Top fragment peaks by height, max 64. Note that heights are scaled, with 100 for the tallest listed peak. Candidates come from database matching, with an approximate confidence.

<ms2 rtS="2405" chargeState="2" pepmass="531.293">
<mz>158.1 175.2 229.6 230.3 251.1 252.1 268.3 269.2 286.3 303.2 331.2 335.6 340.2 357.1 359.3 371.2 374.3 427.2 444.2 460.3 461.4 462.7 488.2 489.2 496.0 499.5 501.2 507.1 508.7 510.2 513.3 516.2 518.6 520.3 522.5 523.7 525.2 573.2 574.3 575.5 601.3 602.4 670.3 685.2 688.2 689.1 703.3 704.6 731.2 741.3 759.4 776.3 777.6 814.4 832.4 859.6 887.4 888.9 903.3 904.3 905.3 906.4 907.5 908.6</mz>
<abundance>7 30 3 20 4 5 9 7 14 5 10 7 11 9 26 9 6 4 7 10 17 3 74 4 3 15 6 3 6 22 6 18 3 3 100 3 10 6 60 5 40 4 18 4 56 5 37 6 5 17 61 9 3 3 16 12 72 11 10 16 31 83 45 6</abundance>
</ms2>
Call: [+229.1629]-EEISAQR
Match probability: 99%
PTMs: a TMT 6/10/11-plex tag on the N-terminus
Monoisotopic mass: 1060.5716 Da
Share of listed intensity explained: 61%
Cleavages seen: 6 of 6
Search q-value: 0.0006
Protein match: glutamine--tRNA ligase (PAPYR_2615, A0ABQ8URK0)
Protein positions: 340-346
Annotated peaks: {"y1-NH3": 158.1, "y1": 175.2, "y2-NH3": 286.3, "y2": 303.2, "a1": 331.2, "y3-NH3": 357.1, "b1": 359.3, "y3": 374.3, "y4-NH3": 444.2, "a2": 460.3, "y4": 461.4, "b2": 488.2, "b2 isotope": 489.2, "precursor-H2O(2+)": 522.5, "a3": 573.2, "y5": 574.3, "y5 isotope": 575.5, "b3": 601.3, "b3 isotope": 602.4, "b4-H2O": 670.3, "y6-H2O": 685.2, "b4": 688.2, "b4 isotope": 689.1, "y6": 703.3, "b5-H2O": 741.3, "b5": 759.4, "b6": 887.4}

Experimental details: The origin of the sample is Paratrimastix pyriformis. Digestion protease: trypsin. The peptide ions were fragmented by CID; the mass spectrometer was Orbitrap Fusion. Low-resolution MS/MS; allow 0.5 m/z on fragment masses.